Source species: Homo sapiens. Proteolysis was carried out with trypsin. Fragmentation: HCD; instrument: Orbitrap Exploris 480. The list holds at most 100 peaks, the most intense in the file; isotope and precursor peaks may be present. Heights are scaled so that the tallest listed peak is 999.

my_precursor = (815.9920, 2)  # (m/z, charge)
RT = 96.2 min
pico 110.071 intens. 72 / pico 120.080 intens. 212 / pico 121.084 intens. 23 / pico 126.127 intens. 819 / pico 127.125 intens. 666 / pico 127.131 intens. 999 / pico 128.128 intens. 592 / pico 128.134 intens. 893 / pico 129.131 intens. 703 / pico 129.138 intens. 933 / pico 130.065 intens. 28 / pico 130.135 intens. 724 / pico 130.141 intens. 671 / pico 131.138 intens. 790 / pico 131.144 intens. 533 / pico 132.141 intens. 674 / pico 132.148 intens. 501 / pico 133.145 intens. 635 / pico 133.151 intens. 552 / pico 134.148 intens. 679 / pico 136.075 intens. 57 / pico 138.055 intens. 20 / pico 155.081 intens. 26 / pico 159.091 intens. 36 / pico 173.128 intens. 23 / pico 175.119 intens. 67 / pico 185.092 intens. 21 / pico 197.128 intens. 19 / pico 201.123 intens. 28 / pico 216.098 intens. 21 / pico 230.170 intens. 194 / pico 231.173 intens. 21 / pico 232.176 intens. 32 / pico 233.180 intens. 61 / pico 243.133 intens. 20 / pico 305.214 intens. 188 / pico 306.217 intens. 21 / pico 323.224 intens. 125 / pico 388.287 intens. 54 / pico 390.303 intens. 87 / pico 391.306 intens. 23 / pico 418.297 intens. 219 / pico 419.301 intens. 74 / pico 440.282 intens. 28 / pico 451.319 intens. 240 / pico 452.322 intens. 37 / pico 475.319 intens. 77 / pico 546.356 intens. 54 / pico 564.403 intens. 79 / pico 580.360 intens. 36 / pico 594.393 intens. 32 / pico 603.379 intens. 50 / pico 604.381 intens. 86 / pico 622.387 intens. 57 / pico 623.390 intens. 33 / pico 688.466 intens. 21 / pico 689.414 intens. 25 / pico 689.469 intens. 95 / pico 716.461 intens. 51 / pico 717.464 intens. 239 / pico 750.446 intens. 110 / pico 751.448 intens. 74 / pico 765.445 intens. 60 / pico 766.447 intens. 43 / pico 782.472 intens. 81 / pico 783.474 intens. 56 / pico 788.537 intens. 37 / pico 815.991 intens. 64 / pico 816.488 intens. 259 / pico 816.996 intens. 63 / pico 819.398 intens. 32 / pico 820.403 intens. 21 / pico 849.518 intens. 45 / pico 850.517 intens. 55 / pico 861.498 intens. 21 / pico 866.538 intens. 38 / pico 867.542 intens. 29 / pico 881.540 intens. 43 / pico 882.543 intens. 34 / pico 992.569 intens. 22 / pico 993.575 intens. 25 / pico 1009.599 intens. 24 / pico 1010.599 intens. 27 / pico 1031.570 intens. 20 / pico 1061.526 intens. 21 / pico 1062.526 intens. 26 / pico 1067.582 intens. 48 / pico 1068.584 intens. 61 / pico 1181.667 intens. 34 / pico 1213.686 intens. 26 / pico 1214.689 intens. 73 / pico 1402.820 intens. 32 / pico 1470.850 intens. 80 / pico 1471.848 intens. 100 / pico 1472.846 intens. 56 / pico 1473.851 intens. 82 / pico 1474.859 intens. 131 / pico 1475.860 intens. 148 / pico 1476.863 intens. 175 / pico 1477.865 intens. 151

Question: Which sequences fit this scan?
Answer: [TMTpro]-LGFQVW[Dioxidation]LK[TMTpro], probable, 90%

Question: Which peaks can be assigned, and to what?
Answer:
120.080 → immonium F
121.084 → immonium F iso1
126.127 → reporter ion
127.125 → reporter ion
127.131 → reporter ion
128.128 → reporter ion
128.134 → reporter ion
129.131 → reporter ion
129.138 → reporter ion
130.135 → reporter ion
130.141 → reporter ion
131.138 → reporter ion
131.144 → reporter ion
132.141 → reporter ion
132.148 → reporter ion
133.145 → reporter ion
133.151 → reporter ion
134.148 → reporter ion
159.091 → immonium W
305.214 → intact tag
306.217 → intact tag iso1
390.303 → a1
391.306 → a1 iso1
418.297 → b1
419.301 → b1 iso1
451.319 → y1
452.322 → y1 iso1
475.319 → b2
564.403 → y2
594.393 → a3
604.381 → b3-H2O
622.387 → b3
623.390 → b3 iso1
750.446 → b4
751.448 → b4 iso1
765.445 → y3-NH3
766.447 → y3-NH3 iso1
782.472 → y3
783.474 → y3 iso1
815.991 → parent++
849.518 → b5
881.540 → y4
882.543 → y4 iso1
992.569 → y5-NH3
993.575 → y5-NH3 iso1
1009.599 → y5
1010.599 → y5 iso1
1067.582 → b6
1068.584 → b6 iso1
1213.686 → y7

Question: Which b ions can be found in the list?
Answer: b1, b2, b3, b4, b5 and b6.